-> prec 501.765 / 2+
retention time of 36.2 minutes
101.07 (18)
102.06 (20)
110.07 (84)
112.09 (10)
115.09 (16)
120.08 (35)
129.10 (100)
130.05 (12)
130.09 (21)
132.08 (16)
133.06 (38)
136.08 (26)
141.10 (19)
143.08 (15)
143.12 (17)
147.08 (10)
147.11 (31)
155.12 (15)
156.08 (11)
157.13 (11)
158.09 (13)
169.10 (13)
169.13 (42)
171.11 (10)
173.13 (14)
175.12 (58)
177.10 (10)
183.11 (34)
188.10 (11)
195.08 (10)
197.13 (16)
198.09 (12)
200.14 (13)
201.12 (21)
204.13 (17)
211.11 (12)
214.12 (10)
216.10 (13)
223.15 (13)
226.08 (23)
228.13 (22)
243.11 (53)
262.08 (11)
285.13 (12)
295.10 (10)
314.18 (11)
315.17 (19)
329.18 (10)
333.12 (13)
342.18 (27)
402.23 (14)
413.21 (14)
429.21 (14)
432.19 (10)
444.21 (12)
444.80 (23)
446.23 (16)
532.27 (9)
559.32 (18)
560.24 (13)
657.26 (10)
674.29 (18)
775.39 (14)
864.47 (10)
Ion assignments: 101.07 (immonium Q), 129.10 (y1-H2O), 130.09 (y1-NH3), 147.11 (y1), 200.14 (a2), 204.13 (y2), 211.11 (b2-NH3), 228.13 (b2), 314.18 (y3-H2O), 315.17 (y3-NH3), 329.18 (b3), 429.21 (y4-NH3), 444.21 (b4), 446.23 (y4), 559.32 (y5), 775.39 (y7)
Leading candidate: INTDLNQGK
Conf.: 99%
Calculated monoisotopic mass: 1001.5142 Da | Share of listed intensity explained: 27% | Protein: Mitogen-activated protein kinase kinase 4 (MKK4, O80397) | Residues: 243-251 | Neutral mass: 1001.515 Da | Order not shown by the fragments: I1-N2, N6-Q7

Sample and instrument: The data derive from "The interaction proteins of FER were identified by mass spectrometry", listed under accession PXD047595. The sample was prepared from Arabidopsis thaliana. Conditions of this sample: genotype: FER-GFP transgenic; treatment: FER-GFP pull-down. Proteins were digested with trypsin. Run on Q Exactive Plus, fragmented with HCD.